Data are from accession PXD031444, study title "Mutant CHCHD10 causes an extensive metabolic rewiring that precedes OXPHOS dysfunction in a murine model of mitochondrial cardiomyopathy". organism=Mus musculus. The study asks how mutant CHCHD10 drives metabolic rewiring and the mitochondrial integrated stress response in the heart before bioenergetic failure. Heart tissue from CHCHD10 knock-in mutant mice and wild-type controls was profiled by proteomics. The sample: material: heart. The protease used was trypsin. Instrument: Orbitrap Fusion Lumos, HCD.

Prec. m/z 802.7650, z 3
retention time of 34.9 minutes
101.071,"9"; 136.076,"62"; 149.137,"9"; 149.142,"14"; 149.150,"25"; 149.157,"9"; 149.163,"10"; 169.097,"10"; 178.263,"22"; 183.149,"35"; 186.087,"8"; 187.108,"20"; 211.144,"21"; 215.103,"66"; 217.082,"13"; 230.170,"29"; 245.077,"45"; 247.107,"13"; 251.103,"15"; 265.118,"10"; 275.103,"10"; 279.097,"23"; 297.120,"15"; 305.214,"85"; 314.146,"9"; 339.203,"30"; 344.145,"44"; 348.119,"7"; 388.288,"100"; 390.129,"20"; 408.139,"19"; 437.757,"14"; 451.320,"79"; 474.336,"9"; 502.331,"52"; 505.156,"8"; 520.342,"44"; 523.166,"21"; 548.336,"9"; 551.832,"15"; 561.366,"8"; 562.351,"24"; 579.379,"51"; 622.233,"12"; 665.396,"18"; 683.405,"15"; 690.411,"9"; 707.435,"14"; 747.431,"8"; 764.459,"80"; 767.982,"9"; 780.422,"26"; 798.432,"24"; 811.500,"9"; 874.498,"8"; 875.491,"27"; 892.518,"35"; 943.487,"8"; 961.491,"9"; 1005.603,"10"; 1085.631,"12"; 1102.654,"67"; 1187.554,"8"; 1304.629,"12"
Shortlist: {"VDEYDYSK(+304.21)PIQGQQK(+304.21)": "very strong, 99%"}
Mods: a TMTpro tag on K8 and a TMTpro tag on K15; Formula: C95[13C]14H170N22[15N]4O34; Theoretical neutral mass: 2405.2724 Da; Precursor error: +0.3 ppm; Backbone bonds with an ion: 12 of 14; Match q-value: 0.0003; Stretches of unproven order: V1-D2, Y4-D5
Fragment ions:
451.320: y1
579.379: y2
707.435: y3
764.459: y4
892.518: y5
1005.603: y6
1102.654: y7
551.832: y7++
767.982: y8++
811.500: y9++
215.103: b2
344.145: b3
622.233: b5
1304.629: b8
561.366: y2-H2O
562.351: y2-NH3
690.411: y3-NH3
747.431: y4-NH3
875.491: y5-NH3
1085.631: y7-NH3
187.108: a2
183.149: internal-PI-CO
186.087: internal-QG
211.144: internal-PI
217.082: internal-DE-CO
245.077: internal-DE
251.103: internal-YS
279.097: internal-YD
314.146: internal-QGQ
339.203: internal-PIQ
390.129: internal-DEY-H2O
408.139: internal-DEY
502.331: internal-SK(+304.21)-H2O
520.342: internal-SK(+304.21)
523.166: internal-DEYD
665.396: internal-YSK(+304.21)-H2O
683.405: internal-YSK(+304.21)
798.432: internal-DYSK(+304.21)
101.071: imm. Q
136.076: imm. Y
305.214: cleaved tag